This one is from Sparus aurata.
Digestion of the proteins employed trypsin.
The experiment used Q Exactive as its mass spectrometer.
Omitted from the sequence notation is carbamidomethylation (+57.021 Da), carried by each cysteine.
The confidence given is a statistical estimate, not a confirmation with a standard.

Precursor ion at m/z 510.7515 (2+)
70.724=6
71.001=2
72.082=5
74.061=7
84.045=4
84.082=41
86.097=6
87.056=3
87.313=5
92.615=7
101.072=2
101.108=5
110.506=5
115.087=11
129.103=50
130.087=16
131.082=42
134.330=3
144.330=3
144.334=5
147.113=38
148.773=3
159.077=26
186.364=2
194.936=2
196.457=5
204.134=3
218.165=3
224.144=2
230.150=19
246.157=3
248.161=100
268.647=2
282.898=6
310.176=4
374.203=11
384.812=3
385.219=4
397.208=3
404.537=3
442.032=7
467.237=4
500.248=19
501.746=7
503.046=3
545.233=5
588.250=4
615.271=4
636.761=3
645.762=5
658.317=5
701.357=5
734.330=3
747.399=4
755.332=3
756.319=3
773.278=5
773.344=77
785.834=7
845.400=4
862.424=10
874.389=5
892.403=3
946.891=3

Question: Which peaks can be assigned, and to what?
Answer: 147.113 = y1+ +K | 248.161 = y2+ +T | 747.399 = y6+ | 374.203 = y6++ | 862.424 = y7+ +D | 467.237 = y8++ +A | 159.077 = b2+ +SA | 545.233 = b5+ +DDR | 658.317 = b6+ +L | 773.344 = b7+ +D | 874.389 = b8+ +T | 129.103 = y1-H2O+ | 130.087 = y1-NH3+ | 230.150 = y2-H2O+ | 845.400 = y7-NH3+ | 755.332 = b7-H2O+ | 756.319 = b7-NH3+ | 131.082 = a2+ | 501.746 = prec-H2O++ | 385.219 = int DRL | 500.248 = int DDRL | 74.061 = Imm-T | 84.082 = Imm-K-NH3 | 86.097 = Imm-L/I | 101.108 = Imm-K

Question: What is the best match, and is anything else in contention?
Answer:
* SADDRLDTK 98%

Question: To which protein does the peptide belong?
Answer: Deoxycytidylate deaminase (A0A671VWI1), residues 47 to 55; it is shared, with other genes numbering 1.

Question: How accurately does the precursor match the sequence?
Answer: Against the calculated m/z of 510.7515, the error is +0.1 ppm.